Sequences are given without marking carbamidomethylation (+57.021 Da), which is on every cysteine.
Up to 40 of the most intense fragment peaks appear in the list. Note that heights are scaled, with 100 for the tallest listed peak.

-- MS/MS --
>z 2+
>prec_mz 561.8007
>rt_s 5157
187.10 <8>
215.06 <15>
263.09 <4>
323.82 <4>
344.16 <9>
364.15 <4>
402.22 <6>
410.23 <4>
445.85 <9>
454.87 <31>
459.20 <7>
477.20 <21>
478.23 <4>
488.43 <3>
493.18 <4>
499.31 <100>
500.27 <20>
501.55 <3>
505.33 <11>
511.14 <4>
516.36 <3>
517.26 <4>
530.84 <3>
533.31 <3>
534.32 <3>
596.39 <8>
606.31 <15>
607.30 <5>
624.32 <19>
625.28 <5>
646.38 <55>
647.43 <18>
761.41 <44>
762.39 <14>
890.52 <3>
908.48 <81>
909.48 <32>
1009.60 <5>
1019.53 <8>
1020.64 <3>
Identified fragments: 402.22 is y3, 499.31 is y4, 646.38 is y5, 323.82 is y5²⁺, 761.41 is y6, 908.48 is y7, 454.87 is y7²⁺, 1009.60 is y8, 505.33 is y8²⁺, 215.06 is b2, 477.20 is b4, 624.32 is b5, 890.52 is y7-H2O, 445.85 is y7-H2O²⁺, 344.16 is b3-H2O, 459.20 is b4-H2O, 606.31 is b5-H2O, 187.10 is a2, 596.39 is a5, 478.23 is b4 isotope, 500.27 is y4 isotope, 625.28 is b5 isotope, 647.43 is y5 isotope, 762.39 is y6 isotope, 909.48 is y7 isotope
First choice: LTFDFPLNR, 0.99
Mods: none
Chemical formula: C53H79N13O14
Explained intensity: 90%
Protein: Alanine--tRNA ligase (alaS, Q601M2)
Protein positions: 590-598
Organism: Mesomycoplasma hyopneumoniae

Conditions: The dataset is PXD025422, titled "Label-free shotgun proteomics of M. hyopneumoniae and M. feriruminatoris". The study covers Mesomycoplasma hyopneumoniae 232 and Mycoplasma feriruminatoris. Recorded for this sample: strain: 232; material: cells; medium: Hayflick medium without glucose with 0.5% sodium pyruvate; time: 48 h growth. Cleavage enzyme: trypsin. Instrument: LTQ Orbitrap Velos, CID. MS2 resolution: low (0.5 m/z tolerance).